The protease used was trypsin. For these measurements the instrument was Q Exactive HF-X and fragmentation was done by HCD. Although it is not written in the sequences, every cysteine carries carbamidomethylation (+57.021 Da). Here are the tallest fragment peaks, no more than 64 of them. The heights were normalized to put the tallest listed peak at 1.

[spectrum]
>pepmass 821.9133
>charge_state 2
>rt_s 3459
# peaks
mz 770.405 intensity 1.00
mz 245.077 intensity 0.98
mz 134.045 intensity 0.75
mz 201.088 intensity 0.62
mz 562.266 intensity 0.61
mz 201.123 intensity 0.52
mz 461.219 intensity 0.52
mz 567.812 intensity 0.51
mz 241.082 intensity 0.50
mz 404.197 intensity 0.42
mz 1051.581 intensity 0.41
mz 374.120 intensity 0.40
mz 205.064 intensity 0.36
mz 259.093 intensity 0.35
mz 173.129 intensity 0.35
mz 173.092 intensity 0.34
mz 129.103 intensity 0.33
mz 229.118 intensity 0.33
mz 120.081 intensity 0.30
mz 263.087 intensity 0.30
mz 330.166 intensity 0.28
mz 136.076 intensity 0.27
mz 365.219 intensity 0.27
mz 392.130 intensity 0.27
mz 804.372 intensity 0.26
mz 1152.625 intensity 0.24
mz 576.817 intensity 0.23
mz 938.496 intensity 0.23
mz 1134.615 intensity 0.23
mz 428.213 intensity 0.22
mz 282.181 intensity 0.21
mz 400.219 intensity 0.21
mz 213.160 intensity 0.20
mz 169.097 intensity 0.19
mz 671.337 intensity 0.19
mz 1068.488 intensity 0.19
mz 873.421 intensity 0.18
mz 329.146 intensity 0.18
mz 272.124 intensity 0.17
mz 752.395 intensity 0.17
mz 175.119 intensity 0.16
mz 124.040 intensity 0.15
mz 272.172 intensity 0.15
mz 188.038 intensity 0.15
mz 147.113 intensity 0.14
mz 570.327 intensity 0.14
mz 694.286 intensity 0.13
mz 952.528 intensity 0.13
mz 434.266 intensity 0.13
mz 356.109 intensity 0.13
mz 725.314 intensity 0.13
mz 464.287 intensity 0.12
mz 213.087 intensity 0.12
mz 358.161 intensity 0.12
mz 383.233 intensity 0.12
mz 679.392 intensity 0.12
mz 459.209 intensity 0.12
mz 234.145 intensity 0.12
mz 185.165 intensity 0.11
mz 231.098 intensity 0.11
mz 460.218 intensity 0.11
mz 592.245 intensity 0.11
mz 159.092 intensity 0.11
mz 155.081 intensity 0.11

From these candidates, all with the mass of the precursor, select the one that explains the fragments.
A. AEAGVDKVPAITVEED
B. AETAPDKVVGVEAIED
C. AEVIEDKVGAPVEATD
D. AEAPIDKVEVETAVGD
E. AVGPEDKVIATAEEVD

A
Count of matched b and y ions: 15 for A, 4 for B, 2 for C, 3 for D and 3 for E.

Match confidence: 99%
Annotation:
ion	m/z
y1	134.05
int(PA)	169.10
a2	173.09
int(TV-28)	173.13
b2	201.09
int(TV)	201.12
int(VE)	229.12
int(EE-28)	231.10
int(EE-18)	241.08
y2-18	245.08
int(EE)	259.09
y2	263.09
b3	272.12
int(PAI)	282.18
b4	329.15
int(TVE)	330.17
int(VEE)	358.16
y3-18	374.12
y3	392.13
a5	400.22
b5	428.21
int(TVEE)	459.21
b12-18^2	567.81
b12^2	576.82
y5	592.25
b7	671.34
b8-18	752.40
b8	770.41
y8	873.42
b10	938.50
b11	1051.58
b12-18	1134.62
b12	1152.63